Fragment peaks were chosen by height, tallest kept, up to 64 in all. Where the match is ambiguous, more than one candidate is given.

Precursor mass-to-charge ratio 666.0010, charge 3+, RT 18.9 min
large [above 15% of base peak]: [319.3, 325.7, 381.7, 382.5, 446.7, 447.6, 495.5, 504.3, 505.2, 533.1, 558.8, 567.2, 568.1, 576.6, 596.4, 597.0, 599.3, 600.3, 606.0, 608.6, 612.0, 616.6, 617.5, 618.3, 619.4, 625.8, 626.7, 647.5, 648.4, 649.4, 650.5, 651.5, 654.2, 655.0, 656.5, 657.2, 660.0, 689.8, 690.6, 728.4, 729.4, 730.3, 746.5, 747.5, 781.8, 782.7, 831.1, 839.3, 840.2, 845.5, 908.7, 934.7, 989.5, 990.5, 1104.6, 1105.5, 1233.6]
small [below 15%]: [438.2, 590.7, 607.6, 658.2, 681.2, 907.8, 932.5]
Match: KIRHN[+0.9840]IEDGSVQLADHY (85%)
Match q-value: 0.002
Protein: Green fluorescent protein (GFP, P42212)
Residues: 166-182
Taxon: Aequorea victoria
Order taken from the database: I2-N5, L13-A14
Ion assignments: y2+ (319.3) | b5++ (325.7) | b6++ (382.5) | b7++ (446.7) | y9++ or b8-H2O++ (495.5) | b8++ (504.3) | b9++ (533.1) | b10++ (576.6) | b16+++ (606.0) | y5+ (618.3) | y5+ 13C (619.4) | b11++ (625.8) | b5+ (650.5) | b12++ (689.8) | y6-H2O+ (728.4) | y6+ or b13++ (746.5) | b14++ (781.8) | b15++ (839.3) | y7+ (845.5) | y8+ (932.5) | y16++ (934.7) | y9+ (989.5) | y9+ 13C (990.5) | y10+ (1104.6) | y10+ 13C (1105.5) | y11+ (1233.6)

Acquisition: Source organism: Homo sapiens. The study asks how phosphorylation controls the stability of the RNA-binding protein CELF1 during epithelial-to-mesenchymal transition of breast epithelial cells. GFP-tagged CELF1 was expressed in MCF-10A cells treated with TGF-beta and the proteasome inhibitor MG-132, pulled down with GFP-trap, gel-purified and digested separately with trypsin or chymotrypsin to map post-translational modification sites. Conditions of this sample: strain: MCF-10A; material: cells, GFP-CELF1 immunoprecipitate gel band; genotype: overexpression of GFP-tagged wild-type CELF1; extract: chymotrypsin digest. Protease: chymotrypsin. The fragmentation method was CID, and the measurements were made on Orbitrap Fusion Lumos. MS2 resolution: low (0.5 m/z tolerance).